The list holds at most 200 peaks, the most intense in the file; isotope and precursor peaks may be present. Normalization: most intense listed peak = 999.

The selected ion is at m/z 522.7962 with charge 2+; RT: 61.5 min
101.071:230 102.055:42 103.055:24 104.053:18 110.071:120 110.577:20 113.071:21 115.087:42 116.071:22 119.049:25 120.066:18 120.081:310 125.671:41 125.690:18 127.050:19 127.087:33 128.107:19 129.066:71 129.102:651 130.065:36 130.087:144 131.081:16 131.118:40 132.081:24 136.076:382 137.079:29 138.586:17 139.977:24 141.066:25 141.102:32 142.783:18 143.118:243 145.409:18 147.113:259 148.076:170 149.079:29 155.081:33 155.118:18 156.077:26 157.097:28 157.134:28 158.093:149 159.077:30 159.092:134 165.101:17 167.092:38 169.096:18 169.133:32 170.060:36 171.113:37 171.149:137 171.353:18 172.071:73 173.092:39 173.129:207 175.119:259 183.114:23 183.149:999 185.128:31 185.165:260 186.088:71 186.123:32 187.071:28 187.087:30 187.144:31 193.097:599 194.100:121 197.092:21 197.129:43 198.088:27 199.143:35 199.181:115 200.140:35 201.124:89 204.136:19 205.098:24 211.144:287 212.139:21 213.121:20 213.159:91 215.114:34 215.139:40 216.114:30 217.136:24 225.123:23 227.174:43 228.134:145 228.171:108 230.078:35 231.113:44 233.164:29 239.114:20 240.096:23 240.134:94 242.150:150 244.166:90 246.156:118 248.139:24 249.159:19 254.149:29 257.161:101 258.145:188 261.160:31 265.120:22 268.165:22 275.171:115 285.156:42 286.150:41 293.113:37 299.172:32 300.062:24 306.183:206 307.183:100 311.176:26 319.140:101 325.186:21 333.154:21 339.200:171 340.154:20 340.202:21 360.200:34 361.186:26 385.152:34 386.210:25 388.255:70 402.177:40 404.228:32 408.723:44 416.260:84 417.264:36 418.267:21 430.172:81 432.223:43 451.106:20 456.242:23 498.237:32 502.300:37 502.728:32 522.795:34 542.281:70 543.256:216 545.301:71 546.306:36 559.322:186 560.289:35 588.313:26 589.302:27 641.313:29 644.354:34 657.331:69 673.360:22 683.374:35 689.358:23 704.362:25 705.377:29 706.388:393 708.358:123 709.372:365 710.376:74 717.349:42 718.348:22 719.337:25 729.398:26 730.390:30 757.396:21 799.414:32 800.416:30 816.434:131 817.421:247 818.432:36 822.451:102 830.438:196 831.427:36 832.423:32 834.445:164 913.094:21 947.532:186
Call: PLQFGNLQK
Posterior probability: 99%
Mods: none; Elemental formula: C48H77N13O13; Theoretical neutral mass: 1043.5764 Da; Explained intensity: 36%; Cleavages seen: 8 of 8; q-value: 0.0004; Taxon: Homo sapiens; Cleavage: one end was not made by the enzyme; Order not fixed by the main ion series: none
Assignments: 101.07 [imm. Q], 120.08 [imm. F], 129.10 [y1-H2O], 130.09 [y1-NH3], 147.11 [y1], 183.15 [a2], 211.14 [b2], 257.16 [y2-H2O], 258.15 [y2-NH3], 275.17 [y2], 285.16 [internal-GNL], 319.14 [internal-FGN], 333.15 [internal-QFG], 339.20 [b3], 340.20 [b3 13C], 388.26 [y3], 432.22 [internal-FGNL], 502.30 [y4], 522.80 [precursor^2], 559.32 [y5], 657.33 [b6], 689.36 [y6-NH3], 706.39 [y6], 817.42 [y7-NH3], 818.43 [y7-NH3 13C], 834.45 [y7], 947.53 [y8]

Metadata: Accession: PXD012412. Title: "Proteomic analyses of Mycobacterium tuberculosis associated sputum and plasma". Species listed for the study: Mycobacterium tuberculosis and Homo sapiens. Proteomic survey of sputum and blood plasma from people with active tuberculosis, latent tuberculosis and healthy individuals, aiming to find biomarkers that distinguish infection outcomes. Sample conditions: extract: FASP tryptic digest. The sample was digested using trypsin. Spectra from Q Exactive, fragmentation method HCD.